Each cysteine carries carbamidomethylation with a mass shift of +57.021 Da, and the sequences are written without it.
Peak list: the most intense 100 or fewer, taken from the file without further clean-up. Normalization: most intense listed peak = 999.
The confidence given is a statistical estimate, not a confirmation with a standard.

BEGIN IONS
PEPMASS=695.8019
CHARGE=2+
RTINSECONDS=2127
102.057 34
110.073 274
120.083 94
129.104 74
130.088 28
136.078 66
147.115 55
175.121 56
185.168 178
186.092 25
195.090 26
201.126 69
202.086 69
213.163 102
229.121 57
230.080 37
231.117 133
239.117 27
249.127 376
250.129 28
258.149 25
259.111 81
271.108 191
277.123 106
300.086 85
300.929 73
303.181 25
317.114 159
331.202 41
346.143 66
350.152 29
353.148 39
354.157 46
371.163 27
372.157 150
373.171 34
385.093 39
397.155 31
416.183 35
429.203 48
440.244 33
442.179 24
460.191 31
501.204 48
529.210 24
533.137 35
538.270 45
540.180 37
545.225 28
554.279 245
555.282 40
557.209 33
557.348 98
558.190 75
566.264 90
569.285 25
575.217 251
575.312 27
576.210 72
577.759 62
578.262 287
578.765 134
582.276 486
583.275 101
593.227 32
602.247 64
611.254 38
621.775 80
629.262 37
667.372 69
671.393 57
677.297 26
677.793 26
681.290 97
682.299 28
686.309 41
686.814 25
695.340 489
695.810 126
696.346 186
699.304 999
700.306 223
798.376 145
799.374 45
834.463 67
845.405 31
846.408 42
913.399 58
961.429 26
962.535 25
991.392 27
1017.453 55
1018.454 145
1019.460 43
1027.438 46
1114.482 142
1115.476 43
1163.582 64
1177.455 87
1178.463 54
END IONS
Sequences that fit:
1. EFSNDVPTETHD - very strong, 99%
Formula: C58H83N15O25 | Precursor mass error: +14.9 ppm | Explained intensity: 46% | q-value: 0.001 | Protein match: Phosphoglycerate kinase (pgk, A0AAW9JT32) | Position in protein: 273-284 | Protein's organism: Carnobacterium maltaromaticum | Precursor neutral mass: 1389.589 Da
Annotation:
mz,ion
271.108,y2
372.157,y3
501.204,y4
602.247,y5
699.304,y6
350.152,y6^2+
798.376,y7
913.399,y8
1027.438,y9
1114.482,y10
277.123,b2
593.227,b5
681.290,y6-H2O
259.111,b2-H2O
346.143,b3-H2O
460.191,b4-H2O
575.217,b5-H2O
576.210,b5-NH3
102.057,a1
249.127,a2
202.086,SN internal
230.080,ND internal
239.117,TH internal
317.114,SND internal
416.183,SNDV internal
429.203,PTET internal
566.264,PTETH internal
110.073,Imm-H
120.083,Imm-F
250.129,a2 iso1
682.299,y6-H2O iso1
700.306,y6 iso1
799.374,y7 iso1
1115.476,y10 iso1

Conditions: Recorded for this sample: material: bacterial cells; medium: meat simulation medium; time: exponential growth phase. Proteolysis was carried out with trypsin. Instrument: Q Exactive HF-X, HCD.